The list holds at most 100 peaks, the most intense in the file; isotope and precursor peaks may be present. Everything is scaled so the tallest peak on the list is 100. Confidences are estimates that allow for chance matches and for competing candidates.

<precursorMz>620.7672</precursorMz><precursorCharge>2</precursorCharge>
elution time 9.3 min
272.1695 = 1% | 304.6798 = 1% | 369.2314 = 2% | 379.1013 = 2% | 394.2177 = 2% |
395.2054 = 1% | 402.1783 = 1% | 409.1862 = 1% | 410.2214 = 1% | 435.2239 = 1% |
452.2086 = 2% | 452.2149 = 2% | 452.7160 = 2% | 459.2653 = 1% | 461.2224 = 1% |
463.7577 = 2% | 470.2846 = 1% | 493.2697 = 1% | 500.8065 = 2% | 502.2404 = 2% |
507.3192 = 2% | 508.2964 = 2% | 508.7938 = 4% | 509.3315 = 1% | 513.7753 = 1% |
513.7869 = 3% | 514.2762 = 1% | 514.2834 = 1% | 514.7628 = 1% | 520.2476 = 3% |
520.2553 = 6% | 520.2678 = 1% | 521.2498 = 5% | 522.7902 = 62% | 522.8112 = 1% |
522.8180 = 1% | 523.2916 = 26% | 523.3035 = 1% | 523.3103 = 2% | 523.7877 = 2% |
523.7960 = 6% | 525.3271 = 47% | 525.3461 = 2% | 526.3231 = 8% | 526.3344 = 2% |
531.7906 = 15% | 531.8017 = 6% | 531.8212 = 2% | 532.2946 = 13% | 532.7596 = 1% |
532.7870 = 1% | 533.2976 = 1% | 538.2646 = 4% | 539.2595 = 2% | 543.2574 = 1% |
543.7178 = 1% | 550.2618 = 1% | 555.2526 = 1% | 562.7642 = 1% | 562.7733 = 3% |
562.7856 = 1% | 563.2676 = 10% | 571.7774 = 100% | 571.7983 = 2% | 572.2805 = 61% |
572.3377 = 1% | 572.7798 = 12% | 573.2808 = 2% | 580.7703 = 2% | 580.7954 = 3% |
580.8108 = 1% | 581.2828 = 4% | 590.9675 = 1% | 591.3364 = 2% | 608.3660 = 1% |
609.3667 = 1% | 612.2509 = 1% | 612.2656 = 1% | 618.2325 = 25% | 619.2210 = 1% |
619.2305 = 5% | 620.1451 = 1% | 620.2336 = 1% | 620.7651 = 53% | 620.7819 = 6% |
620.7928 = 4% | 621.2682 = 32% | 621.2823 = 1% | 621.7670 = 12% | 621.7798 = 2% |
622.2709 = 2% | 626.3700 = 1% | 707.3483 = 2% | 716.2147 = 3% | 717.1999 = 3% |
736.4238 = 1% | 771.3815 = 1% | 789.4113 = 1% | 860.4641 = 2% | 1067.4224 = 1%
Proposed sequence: [Gln->pyro-Glu]-QKS[Phospho]QT[Phospho]PPRR (confidence 0.99)
PTMs: cyclisation to pyroglutamate on the N-terminus, phosphorylation on S3 and phosphorylation on T5; Molecular formula: C45H79N17O20P2; Monoisotopic mass: 1239.5163 Da; Share of listed intensity explained: 57%; Protein's organism: Homo sapiens; Neutral mass: 1239.520 Da; Stretches of unproven order: Q1-T5, P6-R9
Peak assignments: y5-H3PO4²⁺ = 304.6798, y6-NH3²⁺ = 409.1862, y7-H3PO4²⁺ = 452.2149, y4-NH3 = 508.2964, y4 = 525.3271, y4 M+1 = 526.3344, parent-H3PO4²⁺ = 571.7774, parent-H3PO4²⁺ M+1 = 572.2805, parent-H3PO4²⁺ M+2 = 572.7798, parent-H3PO4²⁺ M+3 = 573.2808, y5-H3PO4 = 608.3660, parent-NH3²⁺ = 612.2509, b5-H3PO4 = 618.2325, b5-H3PO4 M+1 = 619.2305, b5-H3PO4 M+2 = 620.2336, parent²⁺ = 620.7651, parent²⁺ M+1 = 621.2682, parent²⁺ M+2 = 621.7670, parent²⁺ M+3 = 622.2709, b5 = 716.2147, y6-H3PO4 = 736.4238

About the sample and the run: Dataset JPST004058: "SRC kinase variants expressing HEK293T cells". Derived from Homo sapiens. Recorded for this sample: strain: HEK293T; material: cell lysate; extract: TiO2 phosphopeptide enrichment. Proteolytic enzyme: trypsin.